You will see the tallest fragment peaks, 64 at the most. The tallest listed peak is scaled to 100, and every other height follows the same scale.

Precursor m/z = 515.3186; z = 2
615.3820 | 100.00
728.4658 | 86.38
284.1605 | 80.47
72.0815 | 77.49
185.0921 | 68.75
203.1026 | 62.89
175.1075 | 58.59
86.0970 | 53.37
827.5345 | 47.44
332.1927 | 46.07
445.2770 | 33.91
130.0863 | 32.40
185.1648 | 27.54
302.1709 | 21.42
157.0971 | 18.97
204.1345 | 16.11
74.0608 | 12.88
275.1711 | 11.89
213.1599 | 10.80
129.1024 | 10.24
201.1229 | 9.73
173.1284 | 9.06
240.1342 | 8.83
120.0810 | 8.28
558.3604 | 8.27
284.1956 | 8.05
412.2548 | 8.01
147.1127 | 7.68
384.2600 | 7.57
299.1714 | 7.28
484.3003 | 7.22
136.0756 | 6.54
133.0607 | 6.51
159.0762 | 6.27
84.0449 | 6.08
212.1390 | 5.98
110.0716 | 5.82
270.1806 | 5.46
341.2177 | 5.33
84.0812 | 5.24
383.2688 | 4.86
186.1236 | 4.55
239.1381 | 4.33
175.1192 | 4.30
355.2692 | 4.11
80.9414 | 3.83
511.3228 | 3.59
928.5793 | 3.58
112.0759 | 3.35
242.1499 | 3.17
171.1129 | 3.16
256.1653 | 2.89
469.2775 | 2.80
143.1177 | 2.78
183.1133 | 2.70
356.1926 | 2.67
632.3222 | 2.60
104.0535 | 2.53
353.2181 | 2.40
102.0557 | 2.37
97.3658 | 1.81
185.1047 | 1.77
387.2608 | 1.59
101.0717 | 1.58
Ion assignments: V immonium (72.08), a(1) (74.06), K-NH3 immonium (84.08), L/I immonium (86.10), y(1)-H2O (129.10), y(1)-NH3 (130.09), internal-IG-CO (143.12), y(1) (147.11), internal-IG (171.11), internal-TV-CO (173.13), a(2) (175.11), internal-TV-H2O (183.11), b(2)-H2O (185.09), internal-VI-CO (185.16), y(2)-H2O (186.12), internal-TV (201.12), b(2) (203.10), y(2) (204.13), internal-VI (213.16), internal-IGA (242.15), internal-VIG (270.18), y(3) (275.17), b(3)-H2O (284.16), internal-IGI (284.20), internal-IGAG (299.17), b(3) (302.17), y(4) (332.19), internal-GIIG (341.22), y(5) (445.28), y(6) (558.36), y(7) (615.38), y(8) (728.47), y(9) (827.53), y(10) (928.58)
Ranked matches: {"TTVIGIIGAGK": "99%"}
Modifications: none
Mass error: -0.3 ppm
Intensity explained: 86%
Source protein: Translation initiation factor 2 (Pden_1931, A1B3D0)
Taxon: Paracoccus denitrificans

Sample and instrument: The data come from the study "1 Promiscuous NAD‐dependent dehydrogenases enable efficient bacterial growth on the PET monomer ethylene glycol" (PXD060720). Sample species: Paracoccus denitrificans SD1. Digested with trypsin. Peptides were fragmented with HCD and the spectra were recorded on Orbitrap Exploris 480.